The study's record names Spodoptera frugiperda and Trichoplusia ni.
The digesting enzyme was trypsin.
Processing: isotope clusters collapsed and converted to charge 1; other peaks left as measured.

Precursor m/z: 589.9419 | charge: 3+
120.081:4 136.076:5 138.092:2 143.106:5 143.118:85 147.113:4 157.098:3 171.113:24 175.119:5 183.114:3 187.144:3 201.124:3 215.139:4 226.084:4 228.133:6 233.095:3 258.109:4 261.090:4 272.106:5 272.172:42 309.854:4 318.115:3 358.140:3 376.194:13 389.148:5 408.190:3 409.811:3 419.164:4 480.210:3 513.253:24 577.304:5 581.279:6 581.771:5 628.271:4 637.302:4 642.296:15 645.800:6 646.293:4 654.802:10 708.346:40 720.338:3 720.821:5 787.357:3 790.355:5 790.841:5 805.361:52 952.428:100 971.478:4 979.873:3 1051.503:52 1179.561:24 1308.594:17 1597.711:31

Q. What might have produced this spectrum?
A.
1. AVGTMEQVFYEHSNR	99%

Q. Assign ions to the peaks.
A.
120.081	imm F
136.076	imm Y
143.118	a2
157.098	internal-VG
171.113	b2
175.119	y1
228.133	b3
233.095	internal-TM
258.109	internal-EQ
261.090	internal-ME
376.194	y3
389.148	internal-MEQ
513.253	y4
581.279	y9-H2O++
581.771	y9-NH3++
642.296	y5
645.800	y10-H2O++
646.293	y10-NH3++
654.802	y10++
787.357	y6-H2O
790.355	y13-H2O++
790.841	y13-NH3++
805.361	y6
952.428	y7
1051.503	y8
1179.561	y9
1308.594	y10
1597.711	y13

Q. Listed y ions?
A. y1, y3, y4, y5, y6, y7, y8, y9, y10 and y13.

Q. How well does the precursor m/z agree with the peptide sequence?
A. The calculated m/z comes out at 589.9421, for an error of -0.4 ppm.

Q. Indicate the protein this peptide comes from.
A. Vacuolar protein sorting-associated protein 13 (LOC113507727, A0A7E5X254, Trichoplusia ni), residues 2191 to 2205.